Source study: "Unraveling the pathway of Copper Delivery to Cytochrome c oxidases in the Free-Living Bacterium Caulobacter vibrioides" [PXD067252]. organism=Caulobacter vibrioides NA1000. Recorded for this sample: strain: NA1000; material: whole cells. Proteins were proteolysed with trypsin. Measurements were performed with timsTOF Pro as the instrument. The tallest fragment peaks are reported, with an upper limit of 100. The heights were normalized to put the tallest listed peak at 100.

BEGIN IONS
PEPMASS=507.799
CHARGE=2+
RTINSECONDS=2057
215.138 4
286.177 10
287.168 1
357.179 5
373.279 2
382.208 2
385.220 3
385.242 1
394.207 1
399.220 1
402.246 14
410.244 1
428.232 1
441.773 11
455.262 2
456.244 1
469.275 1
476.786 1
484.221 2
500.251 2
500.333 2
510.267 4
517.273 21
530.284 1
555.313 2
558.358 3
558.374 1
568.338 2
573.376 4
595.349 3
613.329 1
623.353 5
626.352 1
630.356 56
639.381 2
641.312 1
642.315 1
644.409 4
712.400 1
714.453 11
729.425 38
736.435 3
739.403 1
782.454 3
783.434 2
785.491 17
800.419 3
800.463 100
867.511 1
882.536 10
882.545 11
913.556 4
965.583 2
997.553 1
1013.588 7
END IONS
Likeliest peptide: TLAVLDQVR
Chance of being right: 99%
Modifications: none; Monoisotopic mass: 1013.5869 Da; Bonds covered: 5 of 8; Protein match: Efflux pump membrane transporter (acrB2, A0A0H3C4R5); Position in protein: 587-595; Protein's organism: Caulobacter vibrioides; Measured neutral mass: 1013.583 Da
Ion assignments: 215.14 is b2, 286.18 is b3, 357.18 is internal LDQ, 385.22 is y3-NH3, 385.24 is b4, 399.22 is internal AVLD, 402.25 is y3, 456.24 is internal VLDQ, 500.25 is y4-NH3, 517.27 is y4, 595.35 is b6-H2O, 613.33 is y5-NH3, 630.36 is y5, 712.40 is y6-NH3, 729.43 is y6, 782.45 is y7-H2O, 783.43 is y7-NH3, 800.46 is y7
Further peaks fit a co-eluting peptide: MPAGVGQLIK (2+, m/z 507.30): 373.28 is y3, 558.36 is y5, 714.45 is y7, 785.49 is y8, 882.54 is y9